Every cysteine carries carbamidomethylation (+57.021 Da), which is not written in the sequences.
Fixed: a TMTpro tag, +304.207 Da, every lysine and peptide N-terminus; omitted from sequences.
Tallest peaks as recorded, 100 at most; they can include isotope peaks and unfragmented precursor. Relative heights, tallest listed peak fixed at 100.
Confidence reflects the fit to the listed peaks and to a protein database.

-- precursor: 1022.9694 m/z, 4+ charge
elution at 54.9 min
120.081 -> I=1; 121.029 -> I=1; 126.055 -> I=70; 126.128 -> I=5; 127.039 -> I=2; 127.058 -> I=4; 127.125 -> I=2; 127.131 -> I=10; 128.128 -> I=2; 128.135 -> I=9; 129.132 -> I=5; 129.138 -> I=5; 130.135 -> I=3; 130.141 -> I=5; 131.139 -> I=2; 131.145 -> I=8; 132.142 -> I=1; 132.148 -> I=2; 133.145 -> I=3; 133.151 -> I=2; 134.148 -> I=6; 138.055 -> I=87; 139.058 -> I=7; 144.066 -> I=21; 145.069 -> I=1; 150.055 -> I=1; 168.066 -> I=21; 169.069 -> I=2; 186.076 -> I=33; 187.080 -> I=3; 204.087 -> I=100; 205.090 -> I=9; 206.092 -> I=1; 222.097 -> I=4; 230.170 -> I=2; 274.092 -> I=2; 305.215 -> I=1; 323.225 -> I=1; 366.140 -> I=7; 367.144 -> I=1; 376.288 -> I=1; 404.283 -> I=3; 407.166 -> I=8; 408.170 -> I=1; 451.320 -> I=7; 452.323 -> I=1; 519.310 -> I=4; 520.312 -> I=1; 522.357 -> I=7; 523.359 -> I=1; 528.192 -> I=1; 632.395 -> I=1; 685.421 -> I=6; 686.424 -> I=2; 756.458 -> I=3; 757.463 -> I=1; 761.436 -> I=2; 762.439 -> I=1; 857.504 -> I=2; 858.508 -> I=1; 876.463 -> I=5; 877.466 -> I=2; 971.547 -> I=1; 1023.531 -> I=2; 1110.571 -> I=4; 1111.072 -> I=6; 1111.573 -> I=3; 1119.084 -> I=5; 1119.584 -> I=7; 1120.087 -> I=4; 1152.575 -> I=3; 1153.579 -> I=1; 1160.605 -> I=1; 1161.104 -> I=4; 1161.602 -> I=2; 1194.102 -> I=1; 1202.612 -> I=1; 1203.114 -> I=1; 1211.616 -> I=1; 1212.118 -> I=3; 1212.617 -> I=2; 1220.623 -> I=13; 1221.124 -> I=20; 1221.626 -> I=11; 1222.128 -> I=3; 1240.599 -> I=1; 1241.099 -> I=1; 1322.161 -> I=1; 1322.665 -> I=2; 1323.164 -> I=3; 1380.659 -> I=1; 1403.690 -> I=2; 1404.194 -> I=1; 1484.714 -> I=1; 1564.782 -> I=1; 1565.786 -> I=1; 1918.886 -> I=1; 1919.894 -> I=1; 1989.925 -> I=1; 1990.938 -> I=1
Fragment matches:
mz,ion
451.320,y_1
522.357,y_2
685.421,y_3
756.458,y_4
857.504,y_5
971.547,y_6
404.283,b_1
519.310,b_2
632.395,b_3
761.436,b_4
876.463,b_5
1152.575,b_7
138.055,oxonium HexNAc fragment
144.066,oxonium HexNAc fragment
168.066,oxonium HexNAc-2H2O
186.076,oxonium HexNAc-H2O
204.087,oxonium HexNAc
366.140,oxonium HexHexNAc
528.192,oxonium Hex2HexNAc
1119.084,Y0(2+)
1220.623,Y1(2+)
1322.161,Y2(2+)
305.215,tag ion
126.128,reporter ion
127.125,reporter ion
127.131,reporter ion
128.128,reporter ion
128.135,reporter ion
129.132,reporter ion
129.138,reporter ion
130.135,reporter ion
130.141,reporter ion
131.139,reporter ion
131.145,reporter ion
132.142,reporter ion
132.148,reporter ion
133.145,reporter ion
133.151,reporter ion
134.148,reporter ion
139.058,oxonium HexNAc fragment M+1
145.069,oxonium HexNAc fragment M+1
169.069,oxonium HexNAc-2H2O M+1
187.080,oxonium HexNAc-H2O M+1
205.090,oxonium HexNAc M+1
206.092,oxonium HexNAc M+2
367.144,oxonium HexHexNAc M+1
452.323,y_1 M+1
520.312,b_2 M+1
523.359,y_2 M+1
686.424,y_3 M+1
757.463,y_4 M+1
762.439,b_4 M+1
858.508,y_5 M+1
877.466,b_5 M+1
1119.584,Y0(2+) M+1
1120.087,Y0(2+) M+2
1153.579,b_7 M+1
1221.124,Y1(2+) M+1
1221.626,Y1(2+) M+2
1222.128,Y1(2+) M+3
1322.665,Y2(2+) M+1
1323.164,Y2(2+) M+2
Best candidate: VDLEDFENNTAYAK, glycosylated (about 1851 Da of glycan, composition uncertain), taking the precursor as the M+1 isotope peak
Confidence: 90%

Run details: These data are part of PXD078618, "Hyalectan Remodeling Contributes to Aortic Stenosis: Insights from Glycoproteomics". Material from Homo sapiens was analysed. Sample details: material: aortic valve leaflet; extract: guanidine HCl extract, glycopeptide enriched (HILIC-Z); multiplexed groups: control valve, noncalcified and calcified regions of diseased valve, pooled reference. The digest was prepared with trypsin. Instrument = Orbitrap Ascend; fragmentation = HCD.